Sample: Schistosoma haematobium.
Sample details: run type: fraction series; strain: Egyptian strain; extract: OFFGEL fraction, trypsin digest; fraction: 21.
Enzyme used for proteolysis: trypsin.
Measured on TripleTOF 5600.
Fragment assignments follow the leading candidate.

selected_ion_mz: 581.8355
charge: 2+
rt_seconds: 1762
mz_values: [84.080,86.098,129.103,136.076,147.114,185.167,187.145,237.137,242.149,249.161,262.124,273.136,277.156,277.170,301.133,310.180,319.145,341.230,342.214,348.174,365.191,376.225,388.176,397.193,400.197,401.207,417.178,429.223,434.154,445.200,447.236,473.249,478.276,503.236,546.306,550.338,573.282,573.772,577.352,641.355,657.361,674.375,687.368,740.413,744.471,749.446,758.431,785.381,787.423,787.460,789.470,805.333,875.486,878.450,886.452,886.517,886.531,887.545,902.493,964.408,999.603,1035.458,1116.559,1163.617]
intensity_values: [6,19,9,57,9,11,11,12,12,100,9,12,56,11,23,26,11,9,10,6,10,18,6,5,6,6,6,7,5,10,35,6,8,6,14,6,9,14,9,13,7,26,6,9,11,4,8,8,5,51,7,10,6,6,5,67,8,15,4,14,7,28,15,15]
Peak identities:
84.080: Imm-K-NH3
86.098: Imm-L/I
129.103: y1-H2O
136.076: Imm-Y
147.114: y1
237.137: int. VH
242.149: int. LQ
249.161: a2
273.136: int. HY-CO
277.156: b2
301.133: int. HY
310.180: y2
376.225: b3
400.197: int. VHY
429.223: y3-H2O
447.236: y3
478.276: int. LQVH
546.306: y4
787.460: y6
886.517: y7
999.603: y8
Peptide call: YLVLQVHYK [very high]
Modified residues: none
Elemental formula: C57H87N13O13
Theoretical neutral mass: 1161.6546 Da
Precursor error: +1.6 ppm
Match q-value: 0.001
Precursor neutral mass: 1161.656 Da